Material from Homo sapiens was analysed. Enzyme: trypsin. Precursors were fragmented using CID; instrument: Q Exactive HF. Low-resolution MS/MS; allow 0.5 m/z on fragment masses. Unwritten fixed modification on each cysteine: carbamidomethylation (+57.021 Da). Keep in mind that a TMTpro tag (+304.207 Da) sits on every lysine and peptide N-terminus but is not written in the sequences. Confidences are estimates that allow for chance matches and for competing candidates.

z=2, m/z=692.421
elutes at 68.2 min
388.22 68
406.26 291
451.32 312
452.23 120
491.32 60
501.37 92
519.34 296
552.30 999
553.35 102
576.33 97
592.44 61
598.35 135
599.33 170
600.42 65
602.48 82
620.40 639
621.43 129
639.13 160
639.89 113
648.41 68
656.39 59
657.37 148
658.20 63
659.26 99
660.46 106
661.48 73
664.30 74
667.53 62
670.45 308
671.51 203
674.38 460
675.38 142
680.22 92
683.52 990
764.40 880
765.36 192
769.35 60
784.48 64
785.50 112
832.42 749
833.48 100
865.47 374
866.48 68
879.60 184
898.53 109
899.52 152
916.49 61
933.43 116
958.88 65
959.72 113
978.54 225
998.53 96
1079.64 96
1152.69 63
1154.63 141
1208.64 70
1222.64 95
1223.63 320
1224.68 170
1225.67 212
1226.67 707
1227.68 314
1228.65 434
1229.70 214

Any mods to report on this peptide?
The answer is no.

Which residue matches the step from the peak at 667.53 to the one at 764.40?
For a gap of 96.87, the match is proline (P), with residue mass 97.05.

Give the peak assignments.
y1 +K 451.32
y2 +T 552.30
y3 +D 667.53
y4 +P 764.40
y5 +T 865.47
y6 +I 978.54
b1 +T 406.26
b2 +I 519.34
b3 +T 620.40
b5 +PD 832.42
b6 +T 933.43
b2-H2O 501.37
b6-NH3 916.49
a2 491.32
a3 592.44
precursor-H2O++ 683.52
y1 isotope 452.23
y2 isotope 553.35
b3 isotope 621.43
y4 isotope 765.36
b5 isotope 833.48
y5 isotope 866.48

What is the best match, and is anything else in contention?
TITPDTK
Probability correct: 0.99

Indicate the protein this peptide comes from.
Msx2-interacting protein (SPEN, Q96T58), residues 1439 to 1445.